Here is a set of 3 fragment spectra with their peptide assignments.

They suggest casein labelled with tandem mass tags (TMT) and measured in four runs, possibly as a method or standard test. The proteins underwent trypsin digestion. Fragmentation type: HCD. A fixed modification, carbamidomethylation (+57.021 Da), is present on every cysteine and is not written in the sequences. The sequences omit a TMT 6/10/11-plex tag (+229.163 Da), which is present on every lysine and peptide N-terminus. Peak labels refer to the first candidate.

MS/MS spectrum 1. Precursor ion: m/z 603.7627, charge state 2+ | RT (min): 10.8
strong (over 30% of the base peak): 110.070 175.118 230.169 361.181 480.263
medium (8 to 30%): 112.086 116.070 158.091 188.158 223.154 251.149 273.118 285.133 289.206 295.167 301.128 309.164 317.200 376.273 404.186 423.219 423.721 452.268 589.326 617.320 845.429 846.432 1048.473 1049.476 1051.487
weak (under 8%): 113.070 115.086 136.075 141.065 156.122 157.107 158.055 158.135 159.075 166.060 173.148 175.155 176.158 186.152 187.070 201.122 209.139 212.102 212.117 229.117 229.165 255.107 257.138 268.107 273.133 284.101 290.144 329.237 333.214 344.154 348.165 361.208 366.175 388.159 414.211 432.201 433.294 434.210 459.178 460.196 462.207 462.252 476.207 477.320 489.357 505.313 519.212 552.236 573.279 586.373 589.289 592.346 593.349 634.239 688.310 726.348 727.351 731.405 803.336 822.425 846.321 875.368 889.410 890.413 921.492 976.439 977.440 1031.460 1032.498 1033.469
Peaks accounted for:
112.086	imm. R-NH3
157.107	y1-H2O
158.091	y1-NH3
175.118	y1
230.169	cleaved tag
273.118	y2-NH3
290.144	y2
333.214	a1
361.208	b1
404.186	y4
519.212	y5
634.239	y6
688.310	b4
803.336	b5
846.321	y8
Possible peptides:
1. MPDDDGGDR (confidence 0.99)
PTMs: only the fixed ones; Theoretical neutral mass: 1205.5186 Da; Residues the ladder does not order: P2-D3

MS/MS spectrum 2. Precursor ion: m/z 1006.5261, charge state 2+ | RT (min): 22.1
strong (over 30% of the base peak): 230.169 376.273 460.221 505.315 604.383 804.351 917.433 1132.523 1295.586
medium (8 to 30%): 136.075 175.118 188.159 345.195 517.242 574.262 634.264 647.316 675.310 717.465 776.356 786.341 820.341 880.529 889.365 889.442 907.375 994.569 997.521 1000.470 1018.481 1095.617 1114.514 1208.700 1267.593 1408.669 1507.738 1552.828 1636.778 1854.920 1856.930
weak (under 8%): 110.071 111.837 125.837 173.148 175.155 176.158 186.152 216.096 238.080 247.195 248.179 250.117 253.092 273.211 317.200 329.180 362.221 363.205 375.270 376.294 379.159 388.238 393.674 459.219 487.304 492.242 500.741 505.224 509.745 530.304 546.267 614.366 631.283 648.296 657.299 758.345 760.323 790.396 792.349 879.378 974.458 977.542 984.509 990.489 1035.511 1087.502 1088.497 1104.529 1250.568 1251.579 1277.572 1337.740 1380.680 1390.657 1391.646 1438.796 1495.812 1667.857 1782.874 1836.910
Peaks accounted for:
136.075	imm. Y
216.096	int. TN
230.169	cleaved tag
317.200	a1
329.180	int. ITN
345.195	b1
376.273	y1
379.159	int. TNY
460.221	b2
487.304	y2-H2O
492.242	int. ITNY
505.315	y2
517.242	b3
546.267	a4
574.262	b4
604.383	y3
647.316	a5
657.299	b5-H2O
675.310	b5
717.465	y4
776.356	a6
786.341	b6-H2O
804.351	b6
880.529	y5
889.442	a7
917.433	b7
977.542	y6-NH3
990.489	a8
994.569	y6
997.521	parent-H2O 2+
1000.470	b8-H2O
1018.481	b8
1095.617	y7
1104.529	a9
1114.514	b9-H2O
1132.523	b9
1208.700	y8
1267.593	a10
1277.572	b10-H2O
1295.586	b10
1337.740	y9
1380.680	a11
1390.657	b11-H2O
1391.646	b11-NH3
1408.669	b11
1438.796	y10
1495.812	y11
1507.738	b12
1552.828	y12
1636.778	b13
1667.857	y13
Possible peptides:
1. DDGGTEITNYIVEK (confidence 0.99)
PTMs: only the fixed ones; Theoretical neutral mass: 2011.0515 Da; Residues the ladder does not order: none

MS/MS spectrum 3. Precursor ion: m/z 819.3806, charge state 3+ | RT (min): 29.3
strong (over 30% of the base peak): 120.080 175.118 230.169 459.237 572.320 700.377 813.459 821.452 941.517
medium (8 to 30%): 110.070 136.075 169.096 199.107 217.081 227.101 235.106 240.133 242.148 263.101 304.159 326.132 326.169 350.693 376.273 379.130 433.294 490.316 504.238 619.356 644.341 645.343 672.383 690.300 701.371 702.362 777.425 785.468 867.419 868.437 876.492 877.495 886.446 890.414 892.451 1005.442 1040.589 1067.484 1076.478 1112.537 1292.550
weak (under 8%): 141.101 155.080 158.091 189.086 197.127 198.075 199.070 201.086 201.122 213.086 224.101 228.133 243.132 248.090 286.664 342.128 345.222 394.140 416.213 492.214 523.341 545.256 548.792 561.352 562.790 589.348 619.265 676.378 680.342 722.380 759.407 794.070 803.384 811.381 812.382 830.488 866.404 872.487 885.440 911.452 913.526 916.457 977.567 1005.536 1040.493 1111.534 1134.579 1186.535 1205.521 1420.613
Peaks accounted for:
120.080	imm. F
136.075	imm. Y
158.091	y1-NH3
175.118	y1
230.169	cleaved tag
345.222	y3
644.341	b4
722.380	y6
885.440	b7
1111.534	y9
Possible peptides:
1. DALDGPSMEAEPEYTFEGLR (confidence 0.90)
PTMs: only the fixed ones; Theoretical neutral mass: 2455.1416 Da; Residues the ladder does not order: D1-D4, G5-S7, M8-E11, P12-Y14, T15-E17, G18-L19